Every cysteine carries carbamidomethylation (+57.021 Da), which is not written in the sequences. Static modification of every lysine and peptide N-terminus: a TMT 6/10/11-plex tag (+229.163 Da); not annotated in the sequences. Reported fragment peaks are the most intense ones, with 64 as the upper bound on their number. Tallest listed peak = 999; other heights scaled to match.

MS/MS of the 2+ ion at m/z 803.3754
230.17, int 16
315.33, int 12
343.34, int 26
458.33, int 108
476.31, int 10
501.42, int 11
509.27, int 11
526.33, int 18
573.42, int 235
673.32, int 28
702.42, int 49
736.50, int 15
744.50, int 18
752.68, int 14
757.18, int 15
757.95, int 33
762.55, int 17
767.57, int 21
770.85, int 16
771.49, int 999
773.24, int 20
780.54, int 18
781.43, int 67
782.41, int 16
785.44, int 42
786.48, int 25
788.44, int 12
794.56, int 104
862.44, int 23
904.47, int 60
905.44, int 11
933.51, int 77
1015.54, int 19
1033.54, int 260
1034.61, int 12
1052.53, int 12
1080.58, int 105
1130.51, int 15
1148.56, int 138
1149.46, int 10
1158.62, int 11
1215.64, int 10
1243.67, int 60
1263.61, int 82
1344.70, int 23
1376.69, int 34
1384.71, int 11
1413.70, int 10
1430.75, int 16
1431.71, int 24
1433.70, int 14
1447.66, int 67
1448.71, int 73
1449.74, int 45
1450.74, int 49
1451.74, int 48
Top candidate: LDDECAFYTSR
Assignment confidence: confident
Modifications: only the fixed ones
Formula: C66[13C]4H105N16[15N]O24S
Calculated monoisotopic mass: 1604.7344 Da
Intensity explained: 44%
Backbone bonds with an ion: 10 of 10
Protein: Tastin (TROAP, Q12815)
Interpreted peaks: b1 343.34 | b2 458.33 | y4 526.33 | b3 573.42 | y5 673.32 | b4 702.42 | prec-H2O^2+ 794.56 | b5 862.44 | y7 904.47 | y7 13C 905.44 | b6 933.51 | y8 1033.54 | y8 13C 1034.61 | b7 1080.58 | y9 1148.56 | y9 13C 1149.46 | b8 1243.67 | y10 1263.61 | b9 1344.70 | b10 1431.71

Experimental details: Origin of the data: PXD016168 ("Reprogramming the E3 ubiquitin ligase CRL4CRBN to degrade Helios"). The sample under study is from Homo sapiens. Sample details: run type: fraction series; strain: Jurkat; material: cells; health: T-cell acute lymphoblastic leukemia cell line; time: 4 hours; tmt channels: vehicle (DMSO) x3, ALV1 1 µM, ALV2 1 µM; fraction: 12. Cleavage enzyme: trypsin. The instrument was Orbitrap Fusion Lumos, and the fragmentation method was CID. Fragment tolerance: 0.5 m/z.